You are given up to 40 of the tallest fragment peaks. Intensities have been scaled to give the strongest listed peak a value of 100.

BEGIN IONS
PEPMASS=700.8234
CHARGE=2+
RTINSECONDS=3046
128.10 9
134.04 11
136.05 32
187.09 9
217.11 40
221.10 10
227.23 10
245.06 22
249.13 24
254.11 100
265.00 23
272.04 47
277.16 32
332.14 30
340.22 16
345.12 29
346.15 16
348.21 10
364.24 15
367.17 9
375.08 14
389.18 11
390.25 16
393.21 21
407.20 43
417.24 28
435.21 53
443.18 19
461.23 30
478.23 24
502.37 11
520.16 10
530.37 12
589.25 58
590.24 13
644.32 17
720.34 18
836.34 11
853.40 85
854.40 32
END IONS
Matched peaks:
134.04: y1 +D
265.00: y2 +M
393.21: y3 +Q
853.40: y7
272.04: b3 +ASI
435.21: b4 +Y
375.08: y3-H2O
836.34: y7-NH3
254.11: b3-H2O
417.24: b4-H2O
530.37: b5-H2O
407.20: a4
520.16: a5
136.05: imm(Y)
854.40: y7 iso1
Best match: ASIYIPFSEQMD
How sure: 0.99
Monoisotopic mass: 1399.6330 Da; Intensity explained: 51%; Backbone bonds with an ion: 6 of 11; From protein: SLH domain-containing protein (Ccel_3398, B8I1Q1); Species: Ruminiclostridium cellulolyticum; Peptide ends: one end was not made by the enzyme; Order taken from the database: A1-I3, P6-E9

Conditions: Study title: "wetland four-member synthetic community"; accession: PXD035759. A four-species synthetic wetland community (cellulolytic fermenter, sulfate reducer, hydrogenotrophic and acetoclastic methanogens) was grown on cellulose for 7 days, with or without daily sulfate addition, to study cross-feeding and the response to sulfate intrusion. Digested with trypsin. Instrument: LTQ Orbitrap Elite (fragmentation by HCD). Fragments were measured at unit resolution, so match them within 0.5 m/z.